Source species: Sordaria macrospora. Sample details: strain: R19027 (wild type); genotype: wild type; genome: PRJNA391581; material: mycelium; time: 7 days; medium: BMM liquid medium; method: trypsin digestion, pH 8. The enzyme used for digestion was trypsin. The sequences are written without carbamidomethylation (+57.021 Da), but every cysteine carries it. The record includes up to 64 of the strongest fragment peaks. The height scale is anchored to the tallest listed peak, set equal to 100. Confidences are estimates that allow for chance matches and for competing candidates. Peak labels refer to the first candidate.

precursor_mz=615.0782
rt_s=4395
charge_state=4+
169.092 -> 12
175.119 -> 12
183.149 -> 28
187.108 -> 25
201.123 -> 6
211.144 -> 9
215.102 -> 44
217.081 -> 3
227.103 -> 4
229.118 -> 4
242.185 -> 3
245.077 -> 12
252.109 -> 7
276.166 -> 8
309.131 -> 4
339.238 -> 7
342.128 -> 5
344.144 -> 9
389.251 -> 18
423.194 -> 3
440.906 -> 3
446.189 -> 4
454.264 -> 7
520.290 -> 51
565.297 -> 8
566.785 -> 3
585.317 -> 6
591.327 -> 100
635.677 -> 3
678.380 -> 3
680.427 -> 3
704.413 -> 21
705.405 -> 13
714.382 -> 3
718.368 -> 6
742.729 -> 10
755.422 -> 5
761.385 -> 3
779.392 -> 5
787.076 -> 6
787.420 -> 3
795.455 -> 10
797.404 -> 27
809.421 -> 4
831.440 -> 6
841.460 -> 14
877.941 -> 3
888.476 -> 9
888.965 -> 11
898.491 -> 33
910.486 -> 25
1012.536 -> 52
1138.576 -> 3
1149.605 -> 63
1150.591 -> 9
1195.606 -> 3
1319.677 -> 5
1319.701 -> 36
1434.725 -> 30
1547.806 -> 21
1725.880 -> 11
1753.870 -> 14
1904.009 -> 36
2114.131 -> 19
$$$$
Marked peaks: 175.119 = y1 +R | 276.166 = y2 +T | 389.251 = y3 +L | 520.290 = y4 +M | 591.327 = y5 +A | 704.413 = y6 +I | 841.460 = y7 +H | 898.491 = y8 +G | 1012.536 = y9 +N | 1149.605 = y10 +H | 1319.701 = y12 +GI | 1434.725 = y13 +D | 1547.806 = y14 +L | 888.476 = y16²⁺ +DI | 1904.009 = y17 +K | 2114.131 = y19 +PI | 215.102 = b2 +VD | 344.144 = b3 +E | 797.404 = b7 | 910.486 = b8 +I | 1195.606 = b11 +LDG | 1753.870 = b16 | 566.785 = y10-NH3²⁺ | 779.392 = b7-H2O | 714.382 = b13-H2O²⁺ | 187.108 = a2 | 1725.880 = a16 | 183.149 = int PI-CO | 201.123 = int DI-CO | 211.144 = int PI | 217.081 = int DE-CO | 227.103 = int EP | 229.118 = int DI | 242.185 = int IK | 245.077 = int DE | 252.109 = int HN | 309.131 = int HNG | 339.238 = int PIK | 342.128 = int DEP | 446.189 = int HNGH | 454.264 = int PIKD
Best candidate: VDEPIKDILDGIHNGHIAMLTR
Chance of being right: 99%
Alternative assignments: none in contention
Mods: none
Theoretical neutral mass: 2456.2846 Da
Precursor error: -0.4 ppm
Explained intensity: 85%
Backbone bonds with an ion: 19 of 21
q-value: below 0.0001
Protein: Fatty acid synthase subunit beta (SMACR_00840, A0A8S8ZKQ6)
Protein positions: 1080-1101
Order taken from the database: V1-D2, P4-I5